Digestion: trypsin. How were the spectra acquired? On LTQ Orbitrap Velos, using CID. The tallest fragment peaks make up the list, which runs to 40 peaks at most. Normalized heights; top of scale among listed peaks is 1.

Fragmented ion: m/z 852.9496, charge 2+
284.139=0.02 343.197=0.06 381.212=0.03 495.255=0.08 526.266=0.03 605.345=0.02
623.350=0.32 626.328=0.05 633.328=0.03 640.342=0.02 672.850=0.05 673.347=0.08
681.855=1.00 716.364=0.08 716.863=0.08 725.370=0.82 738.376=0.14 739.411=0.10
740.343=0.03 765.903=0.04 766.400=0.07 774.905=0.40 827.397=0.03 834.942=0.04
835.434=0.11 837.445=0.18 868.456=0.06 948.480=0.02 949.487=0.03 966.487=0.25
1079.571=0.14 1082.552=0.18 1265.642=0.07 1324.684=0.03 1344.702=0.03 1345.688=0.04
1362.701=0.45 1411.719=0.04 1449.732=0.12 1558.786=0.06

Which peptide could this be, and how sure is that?
GVVSPWLEVDKNSFK
Certainty: 99%

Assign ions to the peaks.
- y3, 381.21
- y4, 495.26
- y5, 623.35
- y6, 738.38
- y7, 837.45
- y8, 966.49
- y9, 1079.57
- y10, 1265.64
- y10++, 633.33
- y11, 1362.70
- y11++, 681.86
- y12, 1449.73
- y12++, 725.37
- y13++, 774.91
- b4, 343.20
- b6, 626.33
- b7, 739.41
- b8, 868.46
- b10, 1082.55
- b12, 1324.68
- b13, 1411.72
- b14, 1558.79
- y8-H2O, 948.48
- y11-H2O, 1344.70
- y11-H2O++, 672.85
- y11-NH3++, 673.35
- y12-H2O++, 716.36
- y12-NH3++, 716.86
- y13-H2O++, 765.90
- int(PW), 284.14
- int(PWLE), 526.27
- y13-H2O++ 13C, 766.40
- y8-H2O 13C, 949.49

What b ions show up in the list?
b4, b6, b7, b8, b10, b12, b13 and b14.

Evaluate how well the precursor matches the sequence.
A theoretical m/z of 852.9514 puts the error at -2.1 ppm.